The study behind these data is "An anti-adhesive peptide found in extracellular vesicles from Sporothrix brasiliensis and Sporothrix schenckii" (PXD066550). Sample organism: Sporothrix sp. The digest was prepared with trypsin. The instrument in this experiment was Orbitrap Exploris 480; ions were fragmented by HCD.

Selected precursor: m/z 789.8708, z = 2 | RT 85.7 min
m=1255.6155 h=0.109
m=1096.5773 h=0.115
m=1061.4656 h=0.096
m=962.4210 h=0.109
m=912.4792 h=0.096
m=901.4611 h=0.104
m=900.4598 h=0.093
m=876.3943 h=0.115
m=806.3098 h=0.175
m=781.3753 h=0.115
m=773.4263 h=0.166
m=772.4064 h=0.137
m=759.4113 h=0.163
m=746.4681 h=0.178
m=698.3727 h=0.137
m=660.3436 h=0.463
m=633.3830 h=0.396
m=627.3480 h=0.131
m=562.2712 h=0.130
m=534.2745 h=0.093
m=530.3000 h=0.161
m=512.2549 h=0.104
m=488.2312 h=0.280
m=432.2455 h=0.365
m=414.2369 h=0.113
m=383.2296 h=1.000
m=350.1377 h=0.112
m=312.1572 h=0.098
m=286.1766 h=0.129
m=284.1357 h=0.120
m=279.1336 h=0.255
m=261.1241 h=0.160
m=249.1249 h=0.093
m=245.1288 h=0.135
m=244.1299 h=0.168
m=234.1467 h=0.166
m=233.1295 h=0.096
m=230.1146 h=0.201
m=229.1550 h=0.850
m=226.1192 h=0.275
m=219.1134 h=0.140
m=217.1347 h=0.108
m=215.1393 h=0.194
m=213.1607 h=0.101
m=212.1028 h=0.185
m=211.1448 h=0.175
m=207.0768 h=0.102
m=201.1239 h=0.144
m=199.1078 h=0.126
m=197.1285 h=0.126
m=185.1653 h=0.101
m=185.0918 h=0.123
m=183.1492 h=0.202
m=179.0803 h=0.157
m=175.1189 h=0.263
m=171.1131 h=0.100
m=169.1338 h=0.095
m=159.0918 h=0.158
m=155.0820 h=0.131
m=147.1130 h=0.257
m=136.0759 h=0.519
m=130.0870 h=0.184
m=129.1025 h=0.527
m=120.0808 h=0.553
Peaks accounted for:
  120.0808 F immonium
  129.1025 y1-H2O
  130.0870 y1-NH3
  136.0759 Y immonium
  147.1130 y1
  179.0803 a1
  207.0768 b1
  234.1467 y2
  414.2369 y4-H2O
  432.2455 y4
  660.3436 y6
  773.4263 y7
  806.3098 b6
Peptide: [Carbamyl]-YADEFHIPMPTSK 0.85
Mods: carbamylation on the N-terminus | Formula: C71H103N17O22S | Theoretical neutral mass: 1577.7184 Da | Mass error: +5.5 ppm | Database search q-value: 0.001 | Observed mass: 1577.727 Da